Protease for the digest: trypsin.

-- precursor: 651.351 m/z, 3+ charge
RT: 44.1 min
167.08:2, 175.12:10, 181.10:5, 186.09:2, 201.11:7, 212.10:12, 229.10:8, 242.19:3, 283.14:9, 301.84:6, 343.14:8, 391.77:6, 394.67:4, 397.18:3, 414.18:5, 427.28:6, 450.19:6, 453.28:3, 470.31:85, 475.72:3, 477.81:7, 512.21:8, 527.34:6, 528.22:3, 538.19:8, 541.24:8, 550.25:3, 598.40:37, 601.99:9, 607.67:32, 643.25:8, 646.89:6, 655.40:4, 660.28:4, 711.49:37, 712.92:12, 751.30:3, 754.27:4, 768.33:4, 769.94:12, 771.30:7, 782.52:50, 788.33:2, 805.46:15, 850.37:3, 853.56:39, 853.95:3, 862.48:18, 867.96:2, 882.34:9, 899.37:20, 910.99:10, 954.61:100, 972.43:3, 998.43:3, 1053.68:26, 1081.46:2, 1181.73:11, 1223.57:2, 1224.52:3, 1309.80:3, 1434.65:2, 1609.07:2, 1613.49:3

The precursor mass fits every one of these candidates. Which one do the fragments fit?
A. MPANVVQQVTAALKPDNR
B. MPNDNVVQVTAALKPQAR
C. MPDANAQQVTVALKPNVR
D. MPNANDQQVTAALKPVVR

Answer: D

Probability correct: 0.99
Assigned peaks: 175.12 -> y_1 | 186.09 -> int(NA) | 201.11 -> a_2 | 212.10 -> int(PN) | 229.10 -> b_2 | 242.19 -> int(LK) | 283.14 -> int(PNA) | 343.14 -> b_3 | 391.77 -> y_7²⁺ | 397.18 -> int(PNAN) | 414.18 -> b_4 | 427.28 -> y_8²⁺ | 453.28 -> y_4-NH3 | 470.31 -> y_4 | 477.81 -> y_9²⁺ | 512.21 -> int(PNAND) | 527.34 -> y_10²⁺ | 528.22 -> b_5 | 598.40 -> y_5 | 607.67 -> y_17³⁺ | 643.25 -> b_6 | 646.89 -> y_12-NH3²⁺ | 655.40 -> y_12²⁺ | 711.49 -> y_6 | 712.92 -> y_13²⁺ | 754.27 -> b_7-NH3 | 769.94 -> y_14²⁺ | 771.30 -> b_7 | 782.52 -> y_7 | 805.46 -> y_15²⁺ | 853.56 -> y_8 | 853.95 -> y_16-NH3²⁺ | 862.48 -> y_16²⁺ | 882.34 -> b_8-NH3 | 899.37 -> b_8 | 910.99 -> y_17²⁺ | 954.61 -> y_9 | 998.43 -> b_9 | 1053.68 -> y_10 | 1081.46 -> b_10-H2O | 1181.73 -> y_11 | 1224.52 -> b_12-NH3 | 1309.80 -> y_12